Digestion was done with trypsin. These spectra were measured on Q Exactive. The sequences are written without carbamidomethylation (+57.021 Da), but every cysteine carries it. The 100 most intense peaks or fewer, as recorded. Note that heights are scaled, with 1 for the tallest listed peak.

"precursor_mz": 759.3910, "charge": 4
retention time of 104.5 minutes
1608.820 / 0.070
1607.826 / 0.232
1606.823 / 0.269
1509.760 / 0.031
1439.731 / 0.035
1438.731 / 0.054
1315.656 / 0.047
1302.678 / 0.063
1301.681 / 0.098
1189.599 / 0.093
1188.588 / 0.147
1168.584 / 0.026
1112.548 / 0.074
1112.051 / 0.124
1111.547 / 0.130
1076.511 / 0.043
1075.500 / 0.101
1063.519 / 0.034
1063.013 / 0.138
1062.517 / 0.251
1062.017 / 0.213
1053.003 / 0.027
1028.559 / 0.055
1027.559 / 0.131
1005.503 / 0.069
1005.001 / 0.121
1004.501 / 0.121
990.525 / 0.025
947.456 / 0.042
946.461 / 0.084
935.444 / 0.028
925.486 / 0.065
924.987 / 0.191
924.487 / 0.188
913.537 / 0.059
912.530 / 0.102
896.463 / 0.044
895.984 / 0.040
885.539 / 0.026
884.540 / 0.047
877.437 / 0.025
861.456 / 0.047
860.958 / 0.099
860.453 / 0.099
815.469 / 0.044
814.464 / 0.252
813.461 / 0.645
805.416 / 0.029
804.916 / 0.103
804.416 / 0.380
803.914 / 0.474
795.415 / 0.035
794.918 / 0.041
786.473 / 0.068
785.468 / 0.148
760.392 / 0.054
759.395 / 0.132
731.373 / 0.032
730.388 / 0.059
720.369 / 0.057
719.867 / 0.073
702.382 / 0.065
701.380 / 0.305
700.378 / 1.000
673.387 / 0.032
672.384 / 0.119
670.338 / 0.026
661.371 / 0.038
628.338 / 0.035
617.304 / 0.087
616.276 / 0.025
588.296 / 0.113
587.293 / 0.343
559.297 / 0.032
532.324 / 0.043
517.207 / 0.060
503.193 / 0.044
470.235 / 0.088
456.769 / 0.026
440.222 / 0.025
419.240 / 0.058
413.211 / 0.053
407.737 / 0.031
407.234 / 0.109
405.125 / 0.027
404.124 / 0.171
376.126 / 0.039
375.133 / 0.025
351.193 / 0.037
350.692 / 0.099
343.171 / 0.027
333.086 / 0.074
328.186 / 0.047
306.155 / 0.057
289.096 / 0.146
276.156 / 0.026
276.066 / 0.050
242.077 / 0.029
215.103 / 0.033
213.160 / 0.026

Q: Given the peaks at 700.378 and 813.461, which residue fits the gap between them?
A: The step is 113.083; leucine or isoleucine (L/I) has residue mass 113.084 and matches it.

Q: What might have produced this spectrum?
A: RDAPFLIVDCGAIPAHLLESELFGHEK - secure

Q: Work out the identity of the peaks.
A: 213.160 is int. IV; 215.103 is int. VD; 276.066 is int. DC; 276.156 is y2; 289.096 is int. CGA; 306.155 is int. PAH; 328.186 is int. IVD; 333.086 is int. DCG; 343.171 is b3; 350.692 is b6++; 351.193 is b6++ isotope; 375.133 is int. VDC; 404.124 is int. DCGA; 405.125 is int. DCGA isotope; 407.234 is b7++; 407.737 is b7++ isotope; 413.211 is y3; 419.240 is int. IPAH; 440.222 is b4; 456.769 is b8++; 470.235 is y4; 532.324 is int. PAHLL; 559.297 is a5; 587.293 is b5; 588.296 is b5 isotope; 617.304 is y5; 661.371 is int. PAHLLE; 672.384 is a6; 673.387 is a6 isotope; 700.378 is b6; 701.380 is b6 isotope; 702.382 is b6 2nd isotope; 719.867 is y12++; 720.369 is y26++++; 730.388 is y6; 759.395 is parent++++; 785.468 is a7; 786.473 is a7 isotope; 803.914 is y14++; 804.416 is y14++ isotope; 804.916 is y14++ 2nd isotope; 805.416 is y14++ 3rd isotope; 813.461 is b7; 814.464 is b7 isotope; 815.469 is b7 2nd isotope; 860.453 is y15++; 860.958 is y15++ isotope; 861.456 is y15++ 2nd isotope; 884.540 is a8; 885.539 is a8 isotope; 895.984 is y16++; 912.530 is b8; 913.537 is b8 isotope; 924.487 is y17++; 924.987 is y17++ isotope; 925.486 is y17++ 2nd isotope; 946.461 is y8; 1004.501 is y18++; 1005.001 is y18++ isotope; 1005.503 is y18++ 2nd isotope; 1027.559 is b9; 1028.559 is b9 isotope; 1053.003 is y19-H2O++; 1062.017 is y19++; 1062.517 is y19++ isotope; 1063.013 is y19++ 2nd isotope; 1063.519 is y19++ 3rd isotope; 1075.500 is y9; 1076.511 is y9 isotope; 1111.547 is y20++; 1112.051 is y20++ isotope; 1112.548 is y20++ 2nd isotope; 1188.588 is y10; 1189.599 is y10 isotope; 1301.681 is y11; 1302.678 is y11 isotope; 1315.656 is b12; 1438.731 is y12; 1439.731 is y12 isotope; 1509.760 is y13; 1606.823 is y14; 1607.826 is y14 isotope; 1608.820 is y14 2nd isotope